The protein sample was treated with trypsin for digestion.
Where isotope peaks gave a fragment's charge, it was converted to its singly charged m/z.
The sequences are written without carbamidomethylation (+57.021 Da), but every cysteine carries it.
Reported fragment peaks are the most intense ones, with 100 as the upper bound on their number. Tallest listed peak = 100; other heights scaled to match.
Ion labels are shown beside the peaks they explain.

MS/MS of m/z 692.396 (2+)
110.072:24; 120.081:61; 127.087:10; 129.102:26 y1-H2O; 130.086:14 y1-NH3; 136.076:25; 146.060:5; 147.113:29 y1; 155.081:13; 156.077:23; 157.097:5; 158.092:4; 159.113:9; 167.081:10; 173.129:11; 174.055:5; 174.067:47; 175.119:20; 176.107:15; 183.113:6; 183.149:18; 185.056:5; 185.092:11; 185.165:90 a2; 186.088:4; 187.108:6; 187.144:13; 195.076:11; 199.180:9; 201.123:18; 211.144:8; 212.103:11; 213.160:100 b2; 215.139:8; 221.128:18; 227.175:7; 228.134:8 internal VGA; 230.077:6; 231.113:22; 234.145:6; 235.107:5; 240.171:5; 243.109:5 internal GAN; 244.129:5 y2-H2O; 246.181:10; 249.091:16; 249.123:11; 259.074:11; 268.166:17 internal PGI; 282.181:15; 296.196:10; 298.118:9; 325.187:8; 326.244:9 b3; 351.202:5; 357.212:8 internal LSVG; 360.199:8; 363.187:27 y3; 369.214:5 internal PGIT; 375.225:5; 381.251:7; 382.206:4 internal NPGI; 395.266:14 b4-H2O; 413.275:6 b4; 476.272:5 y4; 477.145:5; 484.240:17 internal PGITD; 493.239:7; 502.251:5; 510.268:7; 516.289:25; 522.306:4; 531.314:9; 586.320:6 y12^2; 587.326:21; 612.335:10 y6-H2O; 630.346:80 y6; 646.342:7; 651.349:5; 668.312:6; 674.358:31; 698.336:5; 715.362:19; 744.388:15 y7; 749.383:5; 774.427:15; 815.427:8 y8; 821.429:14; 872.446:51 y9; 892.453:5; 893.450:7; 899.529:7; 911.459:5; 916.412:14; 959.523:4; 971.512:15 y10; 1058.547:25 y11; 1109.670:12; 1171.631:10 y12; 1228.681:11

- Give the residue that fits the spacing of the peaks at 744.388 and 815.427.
  The gap comes to 71.039. The residue that fits is alanine (A), residue mass 71.037.

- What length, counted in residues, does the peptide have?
  A total of 14 residues.

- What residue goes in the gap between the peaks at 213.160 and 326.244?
  The distance between the peaks is 113.084, which fits the residue mass of leucine or isoleucine (L/I), 113.084.

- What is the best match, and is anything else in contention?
  VLLSVGANPGITDK
Confidence: secure

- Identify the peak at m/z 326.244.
  The signal at m/z 326.244 corresponds to b3, namely the first 3 residues (VLL), charge 1+.

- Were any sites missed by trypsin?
  No missed cleavages.